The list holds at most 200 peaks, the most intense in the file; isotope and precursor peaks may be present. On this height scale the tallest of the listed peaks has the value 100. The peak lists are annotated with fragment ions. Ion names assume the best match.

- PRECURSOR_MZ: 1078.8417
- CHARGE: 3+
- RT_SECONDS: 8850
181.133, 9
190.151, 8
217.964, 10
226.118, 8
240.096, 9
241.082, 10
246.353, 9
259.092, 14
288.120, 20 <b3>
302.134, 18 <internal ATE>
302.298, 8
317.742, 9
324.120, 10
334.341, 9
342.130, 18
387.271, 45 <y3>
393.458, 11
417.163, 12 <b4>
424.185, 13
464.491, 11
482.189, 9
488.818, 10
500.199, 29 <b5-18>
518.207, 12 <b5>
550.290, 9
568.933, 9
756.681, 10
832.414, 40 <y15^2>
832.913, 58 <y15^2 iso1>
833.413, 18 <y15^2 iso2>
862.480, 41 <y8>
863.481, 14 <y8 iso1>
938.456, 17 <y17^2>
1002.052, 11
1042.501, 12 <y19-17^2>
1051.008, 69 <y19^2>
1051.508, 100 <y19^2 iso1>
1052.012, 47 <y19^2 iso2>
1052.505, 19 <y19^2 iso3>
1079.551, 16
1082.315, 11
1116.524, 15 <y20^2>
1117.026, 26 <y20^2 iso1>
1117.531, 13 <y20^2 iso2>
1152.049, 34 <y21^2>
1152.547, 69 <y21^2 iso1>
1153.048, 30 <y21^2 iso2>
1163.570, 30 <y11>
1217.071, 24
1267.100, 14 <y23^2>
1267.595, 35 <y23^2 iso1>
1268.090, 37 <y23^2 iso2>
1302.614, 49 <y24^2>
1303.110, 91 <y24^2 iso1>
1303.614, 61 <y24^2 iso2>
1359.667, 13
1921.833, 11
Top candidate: SAEETIATEAMPQPDASWRGEDAAAFDLVR
P(correct): 0.90
Mods: none | Molecular formula: C138H212N38O50S | Mass error: +3.0 ppm | Share of listed intensity explained: 78% | Bonds covered: 13 of 29 | From protein: Valine--tRNA ligase (valS, Q8KC74) | Location: 725-754 | Organism: Chlorobaculum tepidum | Measured neutral mass: 3233.503 Da

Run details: The analysed material came from Chlorobaculum tepidum TLS. Recorded for this sample: material: whole cell lysate; time: 40 hours post incubation. Peptides were produced with trypsin as the protease. Dissociation method: HCD.